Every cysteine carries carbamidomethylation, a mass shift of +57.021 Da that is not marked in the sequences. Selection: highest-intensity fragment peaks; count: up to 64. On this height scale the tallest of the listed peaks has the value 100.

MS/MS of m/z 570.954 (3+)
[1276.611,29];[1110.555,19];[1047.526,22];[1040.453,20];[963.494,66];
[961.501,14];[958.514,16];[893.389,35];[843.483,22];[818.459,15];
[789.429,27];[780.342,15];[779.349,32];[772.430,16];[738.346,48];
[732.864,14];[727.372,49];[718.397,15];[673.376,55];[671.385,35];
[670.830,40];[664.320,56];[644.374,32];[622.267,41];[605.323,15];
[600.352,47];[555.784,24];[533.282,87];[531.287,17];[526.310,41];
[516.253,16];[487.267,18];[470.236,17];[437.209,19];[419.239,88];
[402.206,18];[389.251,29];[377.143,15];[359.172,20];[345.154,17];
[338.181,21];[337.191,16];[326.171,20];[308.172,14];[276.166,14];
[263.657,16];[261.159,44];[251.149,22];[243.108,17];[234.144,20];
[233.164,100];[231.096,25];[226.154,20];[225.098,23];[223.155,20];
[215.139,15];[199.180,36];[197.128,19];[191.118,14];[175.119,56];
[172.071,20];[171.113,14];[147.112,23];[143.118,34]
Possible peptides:
- KLMNIAFNDMNPFR, 0.99
Modified residues: none
Molecular formula: C76H119N21O20S2
Calculated mass: 1709.8382 Da
Explained intensity: 32%
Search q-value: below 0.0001
Protein's organism: Homo sapiens
Neutral mass: 1709.840 Da
Matched peaks:
y1	175.119
int LMN	359.172
int FND	377.143
y3-NH3	402.206
y3	419.239
b4-NH3	470.236
b4	487.267
y4-NH3	516.253
y4	533.282
b5	600.352
y5	664.320
b6	671.385
y6	779.349
b7	818.459
y7	893.389
y8	1040.453
b9	1047.526

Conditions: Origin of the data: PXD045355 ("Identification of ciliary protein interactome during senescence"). Sample origin: Homo sapiens. The study asks how the ciliary protein FBF1 moves from the ciliary base to the nucleus during senescence in stressed renal epithelial cells. BirA-based proximity labelling with FBF1 as bait (compared with BirA alone) was done in unirradiated cells and 10 days after ionizing radiation. APEX2 proximity labelling with CENEXIN1 (ODF2) as bait (compared with APEX2 alone) identified further interactors. Conditions of this sample: strain: RPTEC/TERT1; material: renal proximal tubular epithelial cells; genotype: APEX2 only; extract: streptavidin enrichment of biotinylated proteins. The protein sample was treated with trypsin for digestion. For these measurements the instrument was Q Exactive.